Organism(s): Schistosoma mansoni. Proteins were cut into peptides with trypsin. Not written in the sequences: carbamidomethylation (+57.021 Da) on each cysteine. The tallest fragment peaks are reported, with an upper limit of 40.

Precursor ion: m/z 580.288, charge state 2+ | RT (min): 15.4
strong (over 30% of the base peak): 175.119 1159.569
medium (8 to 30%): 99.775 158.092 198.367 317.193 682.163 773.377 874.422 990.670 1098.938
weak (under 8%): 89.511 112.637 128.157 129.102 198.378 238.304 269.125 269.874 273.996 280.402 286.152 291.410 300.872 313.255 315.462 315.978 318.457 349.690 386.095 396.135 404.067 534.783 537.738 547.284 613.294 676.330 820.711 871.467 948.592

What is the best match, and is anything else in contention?
1) ERTPETEAAR, probability 0.99

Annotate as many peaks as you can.
| m/z | ion |
|---|---|
| 158.092 | y1-NH3 |
| 175.119 | y1 |
| 269.125 | b2-NH3 |
| 286.152 | b2 |
| 317.193 | y3 |
| 547.284 | y5 |
| 613.294 | b5 |
| 676.330 | y6 |
| 773.377 | y7 |
| 874.422 | y8 |
| 1159.569 | precursor |